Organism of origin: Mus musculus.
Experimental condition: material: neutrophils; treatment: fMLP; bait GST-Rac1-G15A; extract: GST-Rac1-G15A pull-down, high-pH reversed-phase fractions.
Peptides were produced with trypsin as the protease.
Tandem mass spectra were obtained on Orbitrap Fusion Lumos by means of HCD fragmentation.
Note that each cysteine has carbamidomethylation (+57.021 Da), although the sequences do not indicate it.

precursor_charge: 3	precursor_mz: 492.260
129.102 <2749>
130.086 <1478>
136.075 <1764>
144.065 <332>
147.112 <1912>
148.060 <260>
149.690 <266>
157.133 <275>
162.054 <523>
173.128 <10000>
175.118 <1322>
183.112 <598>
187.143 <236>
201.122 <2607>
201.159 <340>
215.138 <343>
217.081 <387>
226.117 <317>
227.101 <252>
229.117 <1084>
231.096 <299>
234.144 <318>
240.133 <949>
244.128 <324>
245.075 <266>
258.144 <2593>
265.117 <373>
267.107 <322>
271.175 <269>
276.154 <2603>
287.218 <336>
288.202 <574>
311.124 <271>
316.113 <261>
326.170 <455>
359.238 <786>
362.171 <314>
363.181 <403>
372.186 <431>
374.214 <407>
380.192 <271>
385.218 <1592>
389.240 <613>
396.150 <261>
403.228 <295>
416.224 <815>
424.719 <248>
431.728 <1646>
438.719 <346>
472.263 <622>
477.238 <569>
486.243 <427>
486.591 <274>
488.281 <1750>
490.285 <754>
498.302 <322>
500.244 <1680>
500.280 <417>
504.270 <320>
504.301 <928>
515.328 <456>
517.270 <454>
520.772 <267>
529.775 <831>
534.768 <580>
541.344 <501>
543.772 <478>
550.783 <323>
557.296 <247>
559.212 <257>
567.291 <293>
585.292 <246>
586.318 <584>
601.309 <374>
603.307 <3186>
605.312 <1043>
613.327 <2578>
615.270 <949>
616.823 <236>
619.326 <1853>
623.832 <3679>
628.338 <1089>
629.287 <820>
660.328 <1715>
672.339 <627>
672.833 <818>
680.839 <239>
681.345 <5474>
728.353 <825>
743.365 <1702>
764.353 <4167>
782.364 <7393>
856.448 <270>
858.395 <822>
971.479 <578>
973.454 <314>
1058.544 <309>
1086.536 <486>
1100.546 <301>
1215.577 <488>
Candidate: no confident match